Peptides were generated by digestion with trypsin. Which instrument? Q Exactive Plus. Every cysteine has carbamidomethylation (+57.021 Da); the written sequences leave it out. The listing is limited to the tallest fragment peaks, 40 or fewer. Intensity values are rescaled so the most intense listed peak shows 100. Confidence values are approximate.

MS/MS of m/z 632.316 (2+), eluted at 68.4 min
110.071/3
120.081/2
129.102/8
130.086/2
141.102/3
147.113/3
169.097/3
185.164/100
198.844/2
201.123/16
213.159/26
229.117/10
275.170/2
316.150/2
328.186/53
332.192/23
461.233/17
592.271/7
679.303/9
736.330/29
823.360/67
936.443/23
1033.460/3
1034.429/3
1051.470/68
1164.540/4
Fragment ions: 185.164 [a2] | 1051.470 [y10] | 823.360 [y8] | 328.186 [b3] | 736.330 [y7] | 213.159 [b2] | 936.443 [y9] | 332.192 [y3] | 461.233 [y4] | 201.123 [internal IS] | 229.117 [internal ID] | 679.303 [y6] | 129.102 [y1-H2O] | 592.271 [y5] | 147.113 [y1] | 1033.460 [y10-H2O] | 275.170 [y2] | 130.086 [y1-NH3] | 316.150 [internal DIS]
Peptide matches:
- VIDISGSMEGQK (0.99)
Modified residues: none | Monoisotopic mass: 1262.6177 Da | Explained intensity: 96% | Neutral mass: 1262.617 Da | Order not fixed by the main ion series: V1-I2